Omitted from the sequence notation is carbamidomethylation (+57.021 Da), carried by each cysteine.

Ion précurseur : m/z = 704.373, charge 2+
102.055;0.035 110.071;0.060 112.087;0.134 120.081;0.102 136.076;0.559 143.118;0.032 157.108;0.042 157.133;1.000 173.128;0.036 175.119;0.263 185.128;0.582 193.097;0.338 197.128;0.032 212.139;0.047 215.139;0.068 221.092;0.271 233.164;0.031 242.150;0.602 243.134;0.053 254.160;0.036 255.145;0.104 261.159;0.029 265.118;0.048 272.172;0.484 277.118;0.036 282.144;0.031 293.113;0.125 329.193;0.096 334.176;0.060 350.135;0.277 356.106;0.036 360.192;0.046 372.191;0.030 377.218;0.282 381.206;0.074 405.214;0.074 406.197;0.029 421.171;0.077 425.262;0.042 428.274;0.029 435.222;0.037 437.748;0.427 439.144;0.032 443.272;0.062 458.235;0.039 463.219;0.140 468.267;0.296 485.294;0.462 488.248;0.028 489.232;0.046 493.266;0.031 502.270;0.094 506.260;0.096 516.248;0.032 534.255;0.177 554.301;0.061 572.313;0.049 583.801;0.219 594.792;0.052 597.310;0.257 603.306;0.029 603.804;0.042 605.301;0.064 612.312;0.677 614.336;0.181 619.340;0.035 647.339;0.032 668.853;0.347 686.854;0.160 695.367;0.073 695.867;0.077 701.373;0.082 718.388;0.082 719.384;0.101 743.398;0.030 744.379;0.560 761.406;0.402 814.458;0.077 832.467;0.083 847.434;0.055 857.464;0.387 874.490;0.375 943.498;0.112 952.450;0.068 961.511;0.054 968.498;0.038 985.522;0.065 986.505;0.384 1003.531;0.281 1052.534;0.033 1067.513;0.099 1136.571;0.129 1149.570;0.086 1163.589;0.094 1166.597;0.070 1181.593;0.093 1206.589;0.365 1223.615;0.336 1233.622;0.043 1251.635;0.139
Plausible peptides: {"ALGYELFEGRPR": 0.99}
Modifications: none | Chemical formula: C64H98N18O18 | Monoisotopic mass: 1406.7306 Da | Explained intensity: 84% | Cleavages seen: 11 of 11 | Neutral mass: 1406.731 Da
Fragment matches:
- 175.119: y1
- 272.172: y2
- 428.274: y3
- 485.294: y4
- 614.336: y5
- 761.406: y6
- 381.206: y6++
- 874.490: y7
- 437.748: y7++
- 1003.531: y8
- 502.270: y8++
- 1166.597: y9
- 583.801: y9++
- 1223.615: y10
- 612.312: y10++
- 668.853: y11++
- 185.128: b2
- 242.150: b3
- 405.214: b4
- 534.255: b5
- 647.339: b6
- 1136.571: b10
- 1233.622: b11
- 157.108: y1-H2O
- 254.160: y2-H2O
- 255.145: y2-NH3
- 468.267: y4-NH3
- 597.310: y5-NH3
- 743.398: y6-H2O
- 744.379: y6-NH3
- 857.464: y7-NH3
- 985.522: y8-H2O
- 986.505: y8-NH3
- 493.266: y8-H2O++
- 1149.570: y9-NH3
- 1206.589: y10-NH3
- 603.306: y10-H2O++
- 603.804: y10-NH3++
- 516.248: b5-H2O
- 157.133: a2
- 377.218: a4
- 506.260: a5
- 619.340: a6
- 695.367: precursor-H2O++
- 193.097: internal GY-CO
- 215.139: internal EL-CO
- 221.092: internal GY
- 233.164: internal LF-CO
- 243.134: internal EL
- 261.159: internal LF
- 265.118: internal YE-CO
- 277.118: internal FE
- 293.113: internal YE
- 334.176: internal LGY
- 350.135: internal GYE
- 406.197: internal YEL
- 463.219: internal LGYE
- 102.055: immonium E
- 112.087: immonium R-NH3
- 120.081: immonium F
- 136.076: immonium Y
- 695.867: precursor-H2O++ isotope

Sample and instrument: The sample derives from Homo sapiens. Recorded for this sample: clinical group: histologically normal; time: adult; material: liver; extract: basic reversed-phase peptide fractionation; method: basic reversed-phase fractionation, LTQ Orbitrap Velos; fraction: 20. Acquired with HCD fragmentation.